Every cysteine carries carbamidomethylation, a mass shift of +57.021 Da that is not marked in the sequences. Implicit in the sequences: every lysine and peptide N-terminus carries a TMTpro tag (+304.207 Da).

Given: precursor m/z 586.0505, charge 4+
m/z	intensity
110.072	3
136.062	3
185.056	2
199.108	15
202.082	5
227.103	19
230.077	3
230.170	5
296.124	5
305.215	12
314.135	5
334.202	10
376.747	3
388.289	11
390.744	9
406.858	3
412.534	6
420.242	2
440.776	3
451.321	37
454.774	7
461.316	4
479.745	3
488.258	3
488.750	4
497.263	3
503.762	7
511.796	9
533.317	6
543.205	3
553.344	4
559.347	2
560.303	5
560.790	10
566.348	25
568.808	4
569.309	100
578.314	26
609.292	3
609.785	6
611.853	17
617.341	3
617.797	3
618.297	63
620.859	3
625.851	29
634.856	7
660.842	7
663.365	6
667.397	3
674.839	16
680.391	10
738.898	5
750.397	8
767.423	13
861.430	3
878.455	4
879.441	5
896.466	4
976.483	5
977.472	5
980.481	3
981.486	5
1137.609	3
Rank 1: RHS(+79.97)LQNDLPESNDK, almost certain, 99%
Mods: phosphorylation on S3 | Chemical formula: C83[13C]14H160N25[15N]4O35P | Theoretical neutral mass: 2340.1720 Da | Precursor error: +0.4 ppm | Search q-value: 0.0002 | From protein: C2 domain-containing protein (PF3D7_0208100.1, O96168) | Observed mass: 2340.173 Da | Residues the ladder does not order: H2-L4, N6-D7
Assignments:
110.072	3	imm H
136.062	3	?
185.056	2	?
199.108	15	PE-CO internal
202.082	5	SN internal
227.103	19	PE internal
230.077	3	ND internal
230.170	5	?
296.124	5	PES-H2O internal
305.215	12	tag ion
314.135	5	PES internal
334.202	10	b3-H3PO4(2+)
376.747	3	?
388.289	11	?
390.744	9	b4-H3PO4(2+)
406.858	3	?
412.534	6	b7(3+)
420.242	2	?
440.776	3	?
451.321	37	y1
454.774	7	b5-H3PO4(2+)
461.316	4	b1
479.745	3	?
488.258	3	y6-H2O(2+)
488.750	4	y6-NH3(2+)
497.263	3	y6(2+)
503.762	7	b5(2+)
511.796	9	b6-H3PO4(2+)
533.317	6	?
543.205	3	PESND internal
553.344	4	?
559.347	2	?
560.303	5	?
560.790	10	?
566.348	25	y2
568.808	4	?
569.309	100	b7-H3PO4(2+)
578.314	26	?
609.292	3	b7-H2O(2+)
609.785	6	b7-NH3(2+)
611.853	17	?
617.341	3	?
617.797	3	?
618.297	63	b7(2+)
620.859	3	?
625.851	29	b8-H3PO4(2+)
634.856	7	?
660.842	7	?
663.365	6	y3-NH3
667.397	3	b3-H3PO4
674.839	16	b8(2+)
680.391	10	y3
738.898	5	b10-H3PO4(2+)
750.397	8	y4-NH3
767.423	13	y4
861.430	3	b4-NH3
878.455	4	b4
879.441	5	y5-NH3
896.466	4	y5
976.483	5	?
977.472	5	?
980.481	3	?
981.486	5	?
1137.609	3	b7-H3PO4

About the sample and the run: Organism: Plasmodium falciparum 3D7. The sample: strain: 3D7; material: schizonts; treatment: compound 2 for 2 h then washout for 15 min; extract: phosphopeptides (SMOAC TiO2 and Fe-NTA), high pH reversed-phase fraction; tmt mix: PKG-GFP control, pkg T695A and pkg T695E lines (rapamycin treated), 3 biological x 2 technical replicates; fraction: 4. Digestion was done with trypsin. Instrument: Orbitrap Eclipse (fragmentation by HCD).